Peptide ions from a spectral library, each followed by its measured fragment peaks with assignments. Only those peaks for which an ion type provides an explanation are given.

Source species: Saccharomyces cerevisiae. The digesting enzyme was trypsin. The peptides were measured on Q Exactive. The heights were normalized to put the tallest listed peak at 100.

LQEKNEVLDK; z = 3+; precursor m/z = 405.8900
84.045 21 immonium E-H2O
84.081 40 immonium K-NH3
86.097 100 immonium L/I
87.056 5 immonium N
88.039 6 immonium D
101.071 11 immonium Q
102.055 8 immonium E
129.102 46 y1-H2O
130.086 22 y1-NH3
147.112 35 y1
225.123 3 b2-NH3
242.148 5 b2
244.128 3 y2-H2O
262.139 10 y2
375.224 8 y3
423.239 5 y7 2+
474.290 3 y4
478.756 4 y8-H2O 2+
542.783 4 y9-H2O 2+
543.280 9 y9-NH3 2+
717.372 6 y6
Estimated confidence: very strong, 99%

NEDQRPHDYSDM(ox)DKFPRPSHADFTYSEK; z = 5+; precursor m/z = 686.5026
244.093 55 b2
258.143 14 y2-H2O
276.154 16 y2
359.115 14 b3
363.185 62 y3
453.177 12 b11 3+
526.248 46 y4
603.965 44 y15 3+
627.290 63 y5
683.096 14 p-NH3 5+
691.317 17 y17 3+
759.345 20 y13-NH3 2+
767.866 100 y13 2+
774.364 89 y6
841.397 54 y14 2+
841.898 66 y14 2+ M+1
889.389 90 y7
905.443 19 y15 2+
960.425 71 y8
Estimated confidence: very strong, 99%

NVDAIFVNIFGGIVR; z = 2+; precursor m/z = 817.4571
120.081 72 immonium F
157.132 7 internal AI-CO
175.119 26 y1
185.129 8 internal AI
185.165 11 internal IV-CO
186.124 45 a2
213.160 9 internal IV
214.118 49 b2
300.153 10 internal DAI
329.144 37 b3
400.181 46 b4
648.379 12 y6
761.454 10 y7
875.506 40 y8
974.587 49 y9
1121.649 100 y10
1234.726 38 y11
1305.772 12 y12
1420.769 47 y13
Estimated confidence: very strong, 99%

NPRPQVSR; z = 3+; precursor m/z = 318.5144
70.066 100 immonium P
72.081 30 immonium V
84.045 16 immonium Q-NH3
87.056 18 a1
112.087 9 immonium R-NH3
175.119 19 y1
254.163 7 internal PR
262.150 18 y2
285.157 4 y5-NH3 2+
293.669 9 y5 2+
361.219 14 y3
390.209 4 b7 2+
420.247 20 y7 2+
472.252 4 y4-NH3
489.271 4 y4
586.329 9 y5
Estimated confidence: very strong, 99%